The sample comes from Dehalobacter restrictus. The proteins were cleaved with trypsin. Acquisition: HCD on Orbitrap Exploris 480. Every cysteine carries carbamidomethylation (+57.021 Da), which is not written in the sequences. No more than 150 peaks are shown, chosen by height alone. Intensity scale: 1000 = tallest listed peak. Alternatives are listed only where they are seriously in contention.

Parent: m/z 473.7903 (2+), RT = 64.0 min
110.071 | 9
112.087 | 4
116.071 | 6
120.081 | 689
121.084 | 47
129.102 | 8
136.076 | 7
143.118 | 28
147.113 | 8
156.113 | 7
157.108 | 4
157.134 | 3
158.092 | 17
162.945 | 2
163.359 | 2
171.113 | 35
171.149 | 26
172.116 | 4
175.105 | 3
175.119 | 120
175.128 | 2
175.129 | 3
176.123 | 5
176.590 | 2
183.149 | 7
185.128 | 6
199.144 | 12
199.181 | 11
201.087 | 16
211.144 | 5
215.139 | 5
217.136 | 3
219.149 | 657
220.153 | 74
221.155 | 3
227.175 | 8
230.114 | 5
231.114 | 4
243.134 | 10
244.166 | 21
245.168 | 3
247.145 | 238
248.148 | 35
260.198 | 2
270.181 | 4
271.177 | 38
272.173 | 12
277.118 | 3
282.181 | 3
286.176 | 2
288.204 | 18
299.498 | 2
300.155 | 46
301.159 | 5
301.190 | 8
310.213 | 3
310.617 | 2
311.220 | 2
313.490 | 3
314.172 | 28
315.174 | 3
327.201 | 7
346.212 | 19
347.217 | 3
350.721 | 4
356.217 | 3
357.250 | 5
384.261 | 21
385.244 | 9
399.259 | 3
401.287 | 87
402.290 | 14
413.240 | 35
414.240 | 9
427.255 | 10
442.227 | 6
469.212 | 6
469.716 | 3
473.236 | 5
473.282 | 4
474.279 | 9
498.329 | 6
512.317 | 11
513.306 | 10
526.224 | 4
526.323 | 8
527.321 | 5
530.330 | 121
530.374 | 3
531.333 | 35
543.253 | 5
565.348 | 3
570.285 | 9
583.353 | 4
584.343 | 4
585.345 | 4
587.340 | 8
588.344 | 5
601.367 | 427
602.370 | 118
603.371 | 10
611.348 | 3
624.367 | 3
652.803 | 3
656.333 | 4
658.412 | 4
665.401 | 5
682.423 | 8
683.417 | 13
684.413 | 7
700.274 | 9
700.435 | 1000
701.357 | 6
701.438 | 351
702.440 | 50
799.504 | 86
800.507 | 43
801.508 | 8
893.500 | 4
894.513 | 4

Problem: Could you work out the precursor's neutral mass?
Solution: By the relation M = (m/z − 1.00728) × 2, M is 945.566 Da.

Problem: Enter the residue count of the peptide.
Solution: The peptide is 8 residues long.

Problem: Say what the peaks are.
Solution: 112.087 is imm R-NH3; 120.081 is imm F; 121.084 is imm F isotope; 143.118 is int(VA-CO); 157.108 is y1-H2O; 158.092 is y1-NH3; 171.113 is int(VA); 171.149 is int(VV-CO); 172.116 is int(VA) isotope; 175.119 is y1; 176.123 is y1 isotope; 199.144 is int(VV); 199.181 is int(LI-CO); 201.087 is int(AE); 215.139 is int(EL-CO); 219.149 is a2; 220.153 is a2 isotope; 221.155 is a2 2nd isotope; 227.175 is int(LI); 243.134 is int(EL); 247.145 is b2; 248.148 is b2 isotope; 270.181 is int(VVA); 271.177 is y2-NH3; 288.204 is y2; 300.155 is int(VAE); 301.159 is int(VAE) isotope; 301.190 is y5++; 314.172 is int(AEL); 315.174 is int(AEL) isotope; 346.212 is b3; 347.217 is b3 isotope; 350.721 is y6++; 356.217 is int(ELI); 384.261 is y3-NH3; 401.287 is y3; 402.290 is y3 isotope; 413.240 is int(VAEL); 414.240 is int(VAEL) isotope; 427.255 is int(AELI); 512.317 is y4-H2O; 513.306 is y4-NH3; 530.330 is y4; 531.333 is y4 isotope; 583.353 is y5-H2O; 584.343 is y5-NH3; 601.367 is y5; 602.370 is y5 isotope; 603.371 is y5 2nd isotope; 682.423 is y6-H2O; 700.435 is y6; 701.438 is y6 isotope; 702.440 is y6 2nd isotope; 799.504 is y7; 800.507 is y7 isotope; 801.508 is y7 2nd isotope

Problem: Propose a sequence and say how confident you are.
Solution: FVVAELIR (firm)

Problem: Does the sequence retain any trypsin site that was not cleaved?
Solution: Count: 0.

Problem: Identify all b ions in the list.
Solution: b2 and b3.

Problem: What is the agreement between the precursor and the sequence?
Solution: m/z calculated: 473.7897. Resulting error: +1.4 ppm.

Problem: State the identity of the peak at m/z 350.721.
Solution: At m/z 350.721 the ion is y6++, which denotes the last 6 residues (VAELIR), charge 2+.